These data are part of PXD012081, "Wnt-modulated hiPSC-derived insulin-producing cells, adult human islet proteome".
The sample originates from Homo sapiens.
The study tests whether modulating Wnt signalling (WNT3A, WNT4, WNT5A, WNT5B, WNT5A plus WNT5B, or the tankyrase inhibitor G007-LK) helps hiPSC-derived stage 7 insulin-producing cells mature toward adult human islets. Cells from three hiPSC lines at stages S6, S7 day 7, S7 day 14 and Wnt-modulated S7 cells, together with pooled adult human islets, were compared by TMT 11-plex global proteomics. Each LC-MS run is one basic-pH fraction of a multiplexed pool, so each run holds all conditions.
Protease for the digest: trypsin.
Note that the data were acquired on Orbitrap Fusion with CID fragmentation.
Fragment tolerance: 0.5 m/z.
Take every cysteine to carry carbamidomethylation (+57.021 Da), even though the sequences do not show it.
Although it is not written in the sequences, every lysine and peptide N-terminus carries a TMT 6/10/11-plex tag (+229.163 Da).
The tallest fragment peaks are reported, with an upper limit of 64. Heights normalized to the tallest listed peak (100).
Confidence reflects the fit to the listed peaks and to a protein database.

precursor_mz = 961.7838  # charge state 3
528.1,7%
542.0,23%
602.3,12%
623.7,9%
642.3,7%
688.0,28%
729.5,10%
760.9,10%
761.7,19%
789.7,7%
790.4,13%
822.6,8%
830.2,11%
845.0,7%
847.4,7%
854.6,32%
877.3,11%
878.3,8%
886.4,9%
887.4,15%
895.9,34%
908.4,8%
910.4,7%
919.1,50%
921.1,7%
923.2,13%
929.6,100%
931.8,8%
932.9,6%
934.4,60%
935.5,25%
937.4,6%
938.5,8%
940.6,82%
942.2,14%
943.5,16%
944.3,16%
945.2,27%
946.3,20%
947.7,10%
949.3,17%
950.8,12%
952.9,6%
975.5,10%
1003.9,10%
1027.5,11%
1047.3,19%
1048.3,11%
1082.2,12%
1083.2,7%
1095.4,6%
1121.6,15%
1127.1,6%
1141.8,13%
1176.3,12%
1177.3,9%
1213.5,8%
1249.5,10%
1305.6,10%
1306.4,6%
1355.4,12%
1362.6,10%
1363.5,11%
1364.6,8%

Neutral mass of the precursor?
(m/z − 1.00728) × 3 = 2882.330 Da.

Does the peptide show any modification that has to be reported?
Yes - oxidation on M10.

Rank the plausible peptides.
QEDVEDHYEM(ox)GEELGSGQFAIVR, very high

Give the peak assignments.
542.0 is b(7)++; 602.3 is b(3)+; 789.7 is b(11)++; 790.4 is y(7)+; 830.2 is b(5)+; 854.6 is b(12)++; 877.3 is y(8)+; 878.3 is y(8)+ M+1; 919.1 is b(13)++; 934.4 is y(9)+; 935.5 is y(9)+ M+1; 945.2 is b(6)+; 946.3 is b(6)+ M+1; 975.5 is b(14)++; 1003.9 is b(15)++; 1027.5 is y(18)++; 1047.3 is y(10)+ or b(16)++; 1082.2 is b(7)+; 1083.2 is b(7)+ M+1; 1141.8 is y(20)++; 1213.5 is b(19)++; 1249.5 is b(20)++; 1305.6 is y(12)+ or b(21)++; 1355.4 is b(22)++; 1362.6 is y(13)+; 1363.5 is y(13)+ M+1

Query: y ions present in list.
y7, y8, y9, y13, y18 and y20.

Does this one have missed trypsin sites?
Zero missed sites.